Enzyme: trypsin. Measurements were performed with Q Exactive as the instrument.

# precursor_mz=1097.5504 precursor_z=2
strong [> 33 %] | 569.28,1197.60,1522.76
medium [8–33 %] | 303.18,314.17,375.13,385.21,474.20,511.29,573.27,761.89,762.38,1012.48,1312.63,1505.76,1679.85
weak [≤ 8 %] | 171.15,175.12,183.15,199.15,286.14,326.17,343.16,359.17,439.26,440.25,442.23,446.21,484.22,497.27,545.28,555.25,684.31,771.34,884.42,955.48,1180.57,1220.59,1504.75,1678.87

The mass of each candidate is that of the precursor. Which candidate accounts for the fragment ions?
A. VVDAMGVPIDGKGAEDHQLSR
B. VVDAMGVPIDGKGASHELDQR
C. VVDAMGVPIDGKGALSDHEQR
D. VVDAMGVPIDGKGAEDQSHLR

The answer is VVDAMGVPIDGKGALSDHEQR, option C. Count of matched b and y ions: 13 for A, 14 for B, 16 for C and 13 for D.

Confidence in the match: secure, 99%
Ions assigned:
171.15  a2
175.12  y1
199.15  b2
286.14  internal-VDA
303.18  y2
314.17  b3
326.17  internal-PID
359.17  internal-AMGV
375.13  internal-DAMG
385.21  b4
511.29  internal-PIDGK
545.28  a6
569.28  y4
573.27  b6
684.31  y5
761.89  y14++
762.38  y14++ M+1
771.34  y6
884.42  y7
1012.48  y9
1180.57  y11-NH3
1197.60  y11
1312.63  y12
1504.75  y14-H2O
1505.76  y14-H2O M+1
1522.76  y14
1678.87  y16